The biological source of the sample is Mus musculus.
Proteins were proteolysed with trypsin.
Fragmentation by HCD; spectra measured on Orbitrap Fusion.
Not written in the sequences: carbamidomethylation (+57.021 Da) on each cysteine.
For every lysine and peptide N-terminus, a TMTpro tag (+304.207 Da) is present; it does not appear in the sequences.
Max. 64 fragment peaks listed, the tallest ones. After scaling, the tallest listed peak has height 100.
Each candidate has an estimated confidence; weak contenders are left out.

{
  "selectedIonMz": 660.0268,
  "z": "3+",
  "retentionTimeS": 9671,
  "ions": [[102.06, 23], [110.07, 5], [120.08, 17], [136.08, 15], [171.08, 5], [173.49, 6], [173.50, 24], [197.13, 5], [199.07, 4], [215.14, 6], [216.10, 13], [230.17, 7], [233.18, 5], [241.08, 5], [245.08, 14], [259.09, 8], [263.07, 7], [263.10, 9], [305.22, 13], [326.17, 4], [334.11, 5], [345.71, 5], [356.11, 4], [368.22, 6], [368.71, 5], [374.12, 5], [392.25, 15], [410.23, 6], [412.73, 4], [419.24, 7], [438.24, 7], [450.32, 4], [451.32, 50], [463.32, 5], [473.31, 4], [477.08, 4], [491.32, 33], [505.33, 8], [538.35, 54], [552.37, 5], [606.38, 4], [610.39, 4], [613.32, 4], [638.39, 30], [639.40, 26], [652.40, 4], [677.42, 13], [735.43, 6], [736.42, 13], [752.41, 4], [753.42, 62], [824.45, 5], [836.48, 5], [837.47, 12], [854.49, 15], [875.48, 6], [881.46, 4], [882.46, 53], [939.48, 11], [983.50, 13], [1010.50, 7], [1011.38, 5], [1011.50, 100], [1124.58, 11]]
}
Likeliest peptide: SVFDEELTNTSK (prob. 0.99)
Modifications: only the fixed ones
Calculated mass: 1977.0552 Da
Explained intensity: 77%
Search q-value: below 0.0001
Organism: Mus musculus
Neutral mass: 1977.059 Da
Order taken from the database: T8-N9
Ions assigned: 1011.50: b6; 753.42: b4; 538.35: y2; 882.46: b5; 451.32: y1; 491.32: b2; 638.39: b3; 639.40: y3; 102.06: imm(E); 120.08: imm(F); 392.25: b1; 854.49: y5; 245.08: int. DE; 983.50: a6; 305.22: intact tag; 736.42: y4-NH3; 216.10: int. TN; 837.47: y5-NH3; 1124.58: b7; 263.10: int. FD; 259.09: int. EE; 419.24: y5-NH3²⁺; 215.14: int. LT; 735.43: y4-H2O; 368.22: y4-H2O²⁺; 374.12: int. DEE; 197.13: int. LT-H2O; 368.71: y4-NH3²⁺; 241.08: int. EE-H2O; 836.48: y5-H2O; 463.32: a2; 610.39: a3; 356.11: int. DEE-H2O; 473.31: b2-H2O